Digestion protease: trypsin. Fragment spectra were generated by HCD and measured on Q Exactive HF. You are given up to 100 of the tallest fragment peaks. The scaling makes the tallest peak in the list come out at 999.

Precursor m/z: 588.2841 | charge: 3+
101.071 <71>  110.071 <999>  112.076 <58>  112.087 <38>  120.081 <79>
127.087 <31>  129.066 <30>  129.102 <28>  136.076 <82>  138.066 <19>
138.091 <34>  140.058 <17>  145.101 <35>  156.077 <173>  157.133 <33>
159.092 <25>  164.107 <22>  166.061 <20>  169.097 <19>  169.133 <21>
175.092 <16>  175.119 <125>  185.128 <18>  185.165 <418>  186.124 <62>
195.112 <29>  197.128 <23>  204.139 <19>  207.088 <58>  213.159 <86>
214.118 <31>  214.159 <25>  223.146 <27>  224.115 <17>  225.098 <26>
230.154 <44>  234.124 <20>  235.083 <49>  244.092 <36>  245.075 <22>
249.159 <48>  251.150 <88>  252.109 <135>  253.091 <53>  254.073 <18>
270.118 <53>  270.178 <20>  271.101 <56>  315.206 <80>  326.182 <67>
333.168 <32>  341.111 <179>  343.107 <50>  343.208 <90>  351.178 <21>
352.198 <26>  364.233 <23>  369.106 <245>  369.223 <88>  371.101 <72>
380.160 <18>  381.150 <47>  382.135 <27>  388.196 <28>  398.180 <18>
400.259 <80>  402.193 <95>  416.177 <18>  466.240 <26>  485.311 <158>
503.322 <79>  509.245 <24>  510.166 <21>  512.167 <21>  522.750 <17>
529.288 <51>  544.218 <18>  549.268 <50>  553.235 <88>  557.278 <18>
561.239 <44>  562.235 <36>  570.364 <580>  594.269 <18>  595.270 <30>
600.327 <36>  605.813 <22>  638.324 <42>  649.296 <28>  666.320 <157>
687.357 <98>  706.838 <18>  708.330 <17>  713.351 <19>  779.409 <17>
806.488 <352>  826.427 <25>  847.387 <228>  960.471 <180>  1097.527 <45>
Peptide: HNVSDLHLC[+57.0215]SAWPAR
Confidence in the match: secure
Modifications: carbamidomethylation on C9
Formula: C76H115N25O22S
Calculated mass: 1761.8369 Da
Intensity explained: 38%
Order not fixed by the main ion series: H1-N2, S4-D5, P13-A14
Interpreted peaks:
110.071 imm(H)
847.387 y(7)
960.471 y(8)
666.320 b(6)
252.109 b(2)
175.119 y(1)
687.357 y(6)
402.193 b(7)²⁺
343.208 y(3)
553.235 b(5)
326.182 y(3)-NH3
529.288 y(4)
549.268 y(9)²⁺
235.083 b(2)-NH3
1097.527 y(9)
638.324 a(6)
112.087 imm(R-NH3)
600.327 y(5)
333.168 b(3)-H2O
649.296 b(6)-NH3
159.092 imm(W)
364.233 LHL internal
605.813 y(10)²⁺
351.178 b(3)
706.838 y(12)²⁺
416.177 NVSD internal
224.115 a(2)